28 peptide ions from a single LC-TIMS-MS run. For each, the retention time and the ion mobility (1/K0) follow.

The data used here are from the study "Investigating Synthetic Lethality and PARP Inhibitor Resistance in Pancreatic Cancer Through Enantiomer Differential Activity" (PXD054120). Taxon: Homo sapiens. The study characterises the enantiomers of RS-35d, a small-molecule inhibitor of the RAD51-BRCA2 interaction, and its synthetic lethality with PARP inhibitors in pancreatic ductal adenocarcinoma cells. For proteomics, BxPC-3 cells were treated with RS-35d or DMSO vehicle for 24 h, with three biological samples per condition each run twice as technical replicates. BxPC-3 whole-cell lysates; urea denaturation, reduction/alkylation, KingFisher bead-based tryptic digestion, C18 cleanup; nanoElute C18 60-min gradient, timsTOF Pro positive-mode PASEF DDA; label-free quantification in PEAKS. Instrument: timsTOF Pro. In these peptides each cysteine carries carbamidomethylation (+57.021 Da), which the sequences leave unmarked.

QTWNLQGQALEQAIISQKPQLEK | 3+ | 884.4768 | 41.6 min | 1.076
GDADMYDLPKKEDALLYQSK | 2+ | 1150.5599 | 33.0 min | 1.215
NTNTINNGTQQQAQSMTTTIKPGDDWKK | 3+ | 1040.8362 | 25.0 min | 1.017
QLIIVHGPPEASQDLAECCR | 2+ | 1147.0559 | 31.3 min | 1.199
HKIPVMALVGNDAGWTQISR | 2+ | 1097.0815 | 38.2 min | 1.197
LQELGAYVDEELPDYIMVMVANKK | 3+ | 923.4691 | 54.9 min | 1.102
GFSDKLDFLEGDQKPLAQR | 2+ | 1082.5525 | 35.1 min | 1.189
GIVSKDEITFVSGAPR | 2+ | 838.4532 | 31.1 min | 1.047
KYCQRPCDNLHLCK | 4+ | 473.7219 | 15.0 min | 0.771
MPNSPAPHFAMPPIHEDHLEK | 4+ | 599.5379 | 29.2 min | 0.883
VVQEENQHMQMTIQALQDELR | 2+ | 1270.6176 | 40.6 min | 1.286
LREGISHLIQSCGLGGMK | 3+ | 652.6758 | 30.2 min | 0.846
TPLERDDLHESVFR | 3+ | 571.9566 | 25.1 min | 0.828
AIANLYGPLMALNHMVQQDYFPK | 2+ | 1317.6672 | 56.3 min | 1.330
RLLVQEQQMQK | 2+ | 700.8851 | 17.7 min | 0.968
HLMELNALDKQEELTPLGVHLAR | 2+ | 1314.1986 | 37.9 min | 1.328
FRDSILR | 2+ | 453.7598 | 19.1 min | 0.786
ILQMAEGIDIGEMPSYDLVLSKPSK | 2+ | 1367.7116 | 48.0 min | 1.381
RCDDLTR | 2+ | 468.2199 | 10.6 min | 0.785
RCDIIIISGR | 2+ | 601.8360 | 25.7 min | 0.886
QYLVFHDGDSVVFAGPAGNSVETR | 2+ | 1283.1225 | 38.3 min | 1.253
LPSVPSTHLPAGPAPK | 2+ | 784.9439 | 27.6 min | 1.010
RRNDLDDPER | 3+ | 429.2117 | 10.9 min | 0.742
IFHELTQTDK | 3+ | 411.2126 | 18.6 min | 0.683
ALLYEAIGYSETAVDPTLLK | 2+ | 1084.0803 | 50.1 min | 1.340
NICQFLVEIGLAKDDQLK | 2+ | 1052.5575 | 50.1 min | 1.192
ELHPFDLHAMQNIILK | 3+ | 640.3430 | 44.1 min | 0.897
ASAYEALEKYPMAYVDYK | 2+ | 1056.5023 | 39.3 min | 1.179